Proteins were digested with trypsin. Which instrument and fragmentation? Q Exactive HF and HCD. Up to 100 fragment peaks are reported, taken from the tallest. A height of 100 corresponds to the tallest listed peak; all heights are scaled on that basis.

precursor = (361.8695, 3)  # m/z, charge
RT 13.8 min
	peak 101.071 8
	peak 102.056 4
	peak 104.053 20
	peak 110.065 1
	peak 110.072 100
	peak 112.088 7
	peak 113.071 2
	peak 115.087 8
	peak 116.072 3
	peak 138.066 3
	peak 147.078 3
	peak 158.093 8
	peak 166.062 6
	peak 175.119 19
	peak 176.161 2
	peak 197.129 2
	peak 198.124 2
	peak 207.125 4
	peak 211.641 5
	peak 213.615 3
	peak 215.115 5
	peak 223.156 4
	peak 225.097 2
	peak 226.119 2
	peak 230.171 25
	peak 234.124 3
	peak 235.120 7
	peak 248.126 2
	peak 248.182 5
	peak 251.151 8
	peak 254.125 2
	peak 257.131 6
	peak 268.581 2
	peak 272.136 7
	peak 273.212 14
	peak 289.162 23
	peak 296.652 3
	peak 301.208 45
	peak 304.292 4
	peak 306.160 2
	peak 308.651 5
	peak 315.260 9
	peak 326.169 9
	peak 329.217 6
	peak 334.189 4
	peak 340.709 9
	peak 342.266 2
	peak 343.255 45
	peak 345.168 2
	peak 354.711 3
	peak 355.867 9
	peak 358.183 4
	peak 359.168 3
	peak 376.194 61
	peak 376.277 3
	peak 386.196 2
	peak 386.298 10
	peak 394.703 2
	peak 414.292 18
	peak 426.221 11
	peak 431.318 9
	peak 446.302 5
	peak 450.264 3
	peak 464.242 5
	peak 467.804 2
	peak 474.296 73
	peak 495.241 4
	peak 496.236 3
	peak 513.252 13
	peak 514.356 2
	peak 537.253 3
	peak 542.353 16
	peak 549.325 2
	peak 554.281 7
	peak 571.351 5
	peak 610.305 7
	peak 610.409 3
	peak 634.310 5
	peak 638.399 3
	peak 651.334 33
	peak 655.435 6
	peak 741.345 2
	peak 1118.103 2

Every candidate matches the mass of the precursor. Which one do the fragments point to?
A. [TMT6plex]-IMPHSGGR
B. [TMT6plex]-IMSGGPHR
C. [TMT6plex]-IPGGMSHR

A

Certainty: 0.99
Peaks accounted for: 175.119 -> y1, 289.162 -> y3, 376.194 -> y4, 513.252 -> y5, 257.131 -> y5^2+, 610.305 -> y6, 741.345 -> y7, 343.255 -> b1, 474.296 -> b2, 571.351 -> b3, 354.711 -> b4^2+, 158.093 -> y1-NH3, 215.115 -> y2-NH3, 272.136 -> y3-NH3, 358.183 -> y4-H2O, 359.168 -> y4-NH3, 495.241 -> y5-H2O, 248.126 -> y5-H2O^2+, 296.652 -> y6-H2O^2+, 315.260 -> a1, 446.302 -> a2, 355.867 -> p-H2O^3+, 207.125 -> internal-PH-CO, 225.097 -> internal-HS, 235.120 -> internal-PH, 104.053 -> imm. M, 110.072 -> imm. H, 112.088 -> imm. R-NH3, 230.171 -> tag ion
Apparently also in the isolation window: [TMT6plex]-ALQLHPQHNR (4+, m/z 361.46): 414.292 -> b2, 426.221 -> y3, 542.353 -> b3, 554.281 -> y4, 651.334 -> y5, 655.435 -> b4